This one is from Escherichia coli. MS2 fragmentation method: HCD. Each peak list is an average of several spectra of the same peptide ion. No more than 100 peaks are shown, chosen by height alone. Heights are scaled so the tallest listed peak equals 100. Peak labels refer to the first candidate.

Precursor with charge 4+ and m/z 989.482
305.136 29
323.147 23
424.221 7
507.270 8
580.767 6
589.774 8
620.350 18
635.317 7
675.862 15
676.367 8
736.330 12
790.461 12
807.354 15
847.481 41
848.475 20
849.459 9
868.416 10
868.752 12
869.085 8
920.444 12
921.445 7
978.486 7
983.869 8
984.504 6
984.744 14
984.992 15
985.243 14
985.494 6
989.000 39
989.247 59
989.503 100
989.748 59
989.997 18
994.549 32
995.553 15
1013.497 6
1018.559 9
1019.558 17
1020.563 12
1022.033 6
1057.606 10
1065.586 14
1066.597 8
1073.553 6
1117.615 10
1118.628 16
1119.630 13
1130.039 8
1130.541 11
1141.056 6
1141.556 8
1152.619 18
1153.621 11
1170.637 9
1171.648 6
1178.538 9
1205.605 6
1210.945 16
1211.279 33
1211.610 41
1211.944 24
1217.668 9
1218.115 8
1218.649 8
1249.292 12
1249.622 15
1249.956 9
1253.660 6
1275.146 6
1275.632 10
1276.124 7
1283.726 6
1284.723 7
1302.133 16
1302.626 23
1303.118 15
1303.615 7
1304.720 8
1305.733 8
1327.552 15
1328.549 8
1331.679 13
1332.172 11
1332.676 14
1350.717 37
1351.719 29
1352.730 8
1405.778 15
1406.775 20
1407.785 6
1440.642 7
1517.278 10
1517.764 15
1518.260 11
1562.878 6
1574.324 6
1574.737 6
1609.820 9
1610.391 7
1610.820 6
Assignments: y4 507.270, y5 +I 620.350, y7 +GI 790.461, y8 +G 847.481, y9 +F 994.549, y10 +A 1065.586, y11 +S 1152.619, y12 +T 1253.660, y13 +P 1350.717, y13(2+) 675.862, y22(2+) 1218.115, y23(2+) +D 1275.632, y29(2+) 1574.737, b3 +HAN 323.147, b7 736.330, b8 +A 807.354, b9 +I 920.444, b3-18 305.136, precursor-18(4+) 984.992, y13(2+) iso1 676.367, y8 iso1 848.475, b9 iso1 921.445, precursor-18(4+) iso1 985.243, precursor-18(4+) iso2 985.494, y9 iso1 995.553, y10 iso1 1066.597, y11 iso1 1153.621, y23(2+) iso1 1276.124, y13 iso1 1351.719, y13 iso2 1352.730
ID: HANPC(+57.02)GVAIGN(+0.98)SILDAYDR(+0.98)AYKTDPTSAFGGIIAFNR
ID confidence: high, 95%
Other possibilities: HAN(+0.98)PC(+57.02)GVAIGN(+0.98)SILDAYDRAYKTDPTSAFGGIIAFNR, very low, 5%
Formula: C174H264N48O56S
Monoisotopic mass: 3953.9007 Da
From protein: Bifunctional purine biosynthesis protein PurH (purH, P15639)
Order not shown by the fragments: H1-N3, P4-V7, G10-L14, A16-D24, G31-I32, A34-R37